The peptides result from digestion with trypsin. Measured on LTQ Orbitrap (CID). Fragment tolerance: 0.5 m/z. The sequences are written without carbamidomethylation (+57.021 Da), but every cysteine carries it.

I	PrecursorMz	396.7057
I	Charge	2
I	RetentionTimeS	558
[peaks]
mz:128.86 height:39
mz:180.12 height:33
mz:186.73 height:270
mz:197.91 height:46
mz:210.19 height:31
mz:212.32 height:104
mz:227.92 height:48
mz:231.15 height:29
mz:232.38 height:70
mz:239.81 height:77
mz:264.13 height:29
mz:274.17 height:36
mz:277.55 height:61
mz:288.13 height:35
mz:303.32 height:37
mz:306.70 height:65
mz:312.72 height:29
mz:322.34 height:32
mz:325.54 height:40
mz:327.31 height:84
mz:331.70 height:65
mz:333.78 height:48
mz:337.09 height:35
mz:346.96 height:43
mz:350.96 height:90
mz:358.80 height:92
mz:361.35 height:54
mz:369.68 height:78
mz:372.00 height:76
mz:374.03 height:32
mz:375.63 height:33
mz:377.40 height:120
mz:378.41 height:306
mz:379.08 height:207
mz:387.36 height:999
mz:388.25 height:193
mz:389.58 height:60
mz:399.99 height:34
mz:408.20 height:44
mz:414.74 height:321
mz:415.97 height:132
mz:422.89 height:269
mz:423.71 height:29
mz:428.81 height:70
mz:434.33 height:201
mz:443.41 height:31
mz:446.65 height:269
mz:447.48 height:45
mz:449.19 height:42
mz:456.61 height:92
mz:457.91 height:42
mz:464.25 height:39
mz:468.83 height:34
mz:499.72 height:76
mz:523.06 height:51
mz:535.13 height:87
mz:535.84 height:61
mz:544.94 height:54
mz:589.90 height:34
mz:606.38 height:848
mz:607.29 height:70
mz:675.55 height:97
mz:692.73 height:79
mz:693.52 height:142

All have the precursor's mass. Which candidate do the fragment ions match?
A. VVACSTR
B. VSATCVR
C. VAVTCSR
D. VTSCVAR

Select B (VSATCVR).

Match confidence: high, 95%
Peak assignments:
* 274.17 = y2
* 387.36 = precursor-18(2+)
* 434.33 = y3
* 535.13 = y4
* 606.38 = y5
* 607.29 = y5+i
* 693.52 = y6